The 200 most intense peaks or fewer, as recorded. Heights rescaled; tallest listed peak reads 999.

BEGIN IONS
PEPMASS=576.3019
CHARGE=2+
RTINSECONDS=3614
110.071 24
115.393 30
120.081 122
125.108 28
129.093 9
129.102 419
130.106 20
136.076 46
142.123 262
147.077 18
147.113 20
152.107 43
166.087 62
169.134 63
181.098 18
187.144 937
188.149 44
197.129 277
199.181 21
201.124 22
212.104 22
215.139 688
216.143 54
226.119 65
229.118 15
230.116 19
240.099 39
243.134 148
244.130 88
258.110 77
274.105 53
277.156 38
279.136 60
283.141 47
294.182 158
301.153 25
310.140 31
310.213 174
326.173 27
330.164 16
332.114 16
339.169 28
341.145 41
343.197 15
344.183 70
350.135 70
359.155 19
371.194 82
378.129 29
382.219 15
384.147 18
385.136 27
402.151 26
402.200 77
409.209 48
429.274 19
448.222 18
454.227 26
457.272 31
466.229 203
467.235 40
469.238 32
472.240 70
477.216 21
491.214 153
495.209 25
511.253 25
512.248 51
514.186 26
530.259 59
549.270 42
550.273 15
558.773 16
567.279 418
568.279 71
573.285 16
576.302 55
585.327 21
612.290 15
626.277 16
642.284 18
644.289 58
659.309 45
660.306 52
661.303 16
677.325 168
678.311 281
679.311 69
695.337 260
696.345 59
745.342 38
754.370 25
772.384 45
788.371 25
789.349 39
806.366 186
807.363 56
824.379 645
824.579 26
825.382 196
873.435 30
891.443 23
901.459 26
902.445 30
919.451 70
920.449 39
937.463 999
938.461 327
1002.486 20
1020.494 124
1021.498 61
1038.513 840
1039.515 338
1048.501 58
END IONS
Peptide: ITLEQTGDKF
Match confidence: 99%
PTMs: none
Calculated monoisotopic mass: 1150.5870 Da
Precursor error: +1.9 ppm
Bond coverage: 9 of 9
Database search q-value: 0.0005
From protein: Fatty acid-binding protein, intestinal (fabp2, Q8AX65)
Location: 39-48
Protein's organism: Danio rerio
Precursor neutral mass: 1150.589 Da
Specificity: one end was not made by the enzyme
Order not fixed by the main ion series: none
Peak assignments: 120.08 Imm-F, 166.09 y1, 187.14 a2, 188.15 a2 iso1, 197.13 b2-18, 212.10 QT-18 internal, 215.14 b2, 216.14 b2 iso1, 230.12 QT internal, 240.10 EQ-18 internal, 243.13 LE internal, 244.13 DK internal, 258.11 EQ internal, 274.11 TGD internal, 277.16 y2-17, 294.18 y2, 301.15 GDK internal, 310.21 b3-18, 326.17 TLE-18 internal, 339.17 y6-18^2, 341.15 EQT-18 internal, 344.18 TLE internal, 359.16 EQT internal, 371.19 LEQ internal, 402.20 TGDK internal, 409.21 y3, 448.22 y4-18, 466.23 y4, 467.24 y4 iso1, 469.24 y8^2, 472.24 TLEQ internal, 549.27 y5-18, 550.27 y5-18 iso1, 567.28 y5, 568.28 y5 iso1, 576.30 parent^2, 585.33 b5, 677.33 y6-18, 678.31 y6-17, 679.31 y6-17 iso1, 695.34 y6, 696.35 y6 iso1, 806.37 y7-18, 807.36 y7-18 iso1, 824.38 y7, 825.38 y7 iso1, 919.45 y8-18, 920.45 y8-18 iso1, 937.46 y8, 938.46 y8 iso1, 1020.49 y9-18, 1021.50 y9-18 iso1, 1038.51 y9, 1039.52 y9 iso1

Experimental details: The sample is from Danio rerio. The sample: material: gut; genotype: wild type. The proteins underwent trypsin digestion. Note that the data were acquired on Orbitrap Exploris 480 with HCD fragmentation.